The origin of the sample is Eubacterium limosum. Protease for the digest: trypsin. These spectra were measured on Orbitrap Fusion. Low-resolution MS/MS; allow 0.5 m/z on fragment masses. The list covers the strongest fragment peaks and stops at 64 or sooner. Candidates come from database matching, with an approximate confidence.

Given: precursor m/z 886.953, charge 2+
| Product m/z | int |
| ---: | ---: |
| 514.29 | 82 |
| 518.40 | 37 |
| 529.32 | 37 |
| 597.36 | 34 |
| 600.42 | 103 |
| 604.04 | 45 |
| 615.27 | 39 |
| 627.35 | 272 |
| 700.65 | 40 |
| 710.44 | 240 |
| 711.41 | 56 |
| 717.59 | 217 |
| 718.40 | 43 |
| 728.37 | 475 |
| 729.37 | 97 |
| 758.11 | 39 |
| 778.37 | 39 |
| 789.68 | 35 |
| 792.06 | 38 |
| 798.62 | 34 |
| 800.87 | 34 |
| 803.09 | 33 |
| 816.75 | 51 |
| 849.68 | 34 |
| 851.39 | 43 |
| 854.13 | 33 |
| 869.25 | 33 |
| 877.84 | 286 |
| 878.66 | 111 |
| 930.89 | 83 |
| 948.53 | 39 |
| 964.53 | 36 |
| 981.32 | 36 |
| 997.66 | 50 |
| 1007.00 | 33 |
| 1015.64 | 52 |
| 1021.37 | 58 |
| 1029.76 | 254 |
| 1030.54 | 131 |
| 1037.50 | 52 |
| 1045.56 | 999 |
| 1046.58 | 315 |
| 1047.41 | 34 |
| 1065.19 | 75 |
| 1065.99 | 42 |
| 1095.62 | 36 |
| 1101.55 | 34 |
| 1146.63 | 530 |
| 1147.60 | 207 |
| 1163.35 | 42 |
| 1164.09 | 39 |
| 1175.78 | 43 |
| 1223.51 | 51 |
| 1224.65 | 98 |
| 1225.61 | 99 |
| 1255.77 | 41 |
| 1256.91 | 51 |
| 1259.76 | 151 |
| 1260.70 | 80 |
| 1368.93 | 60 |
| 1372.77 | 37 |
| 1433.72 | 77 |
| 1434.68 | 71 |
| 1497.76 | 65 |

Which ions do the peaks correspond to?
518.40 = y4+ | 778.37 = y6+ | 948.53 = y8+ | 1045.56 = y9+ | 1146.63 = y10+ | 1259.76 = y11+ | 1372.77 = y12+ | 514.29 = b5+ | 627.35 = b6+ | 728.37 = b7+ | 1255.77 = b12+ | 1497.76 = b14+ | 710.44 = b7-H2O+ | 877.84 = prec-H2O++ | 729.37 = b7+ isotope | 1046.58 = y9+ isotope | 1147.60 = y10+ isotope | 1260.70 = y11+ isotope

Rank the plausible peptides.
GDVELLTPGIEMIEEK, probability 99%

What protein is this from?
Cobyric acid synthase (cobQ, A0ABT5UPP0), residues 202 to 217.

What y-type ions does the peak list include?
y4, y6, y8, y9, y10, y11 and y12.

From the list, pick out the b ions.
b5, b6, b7, b12 and b14.

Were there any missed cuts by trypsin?
Zero missed sites.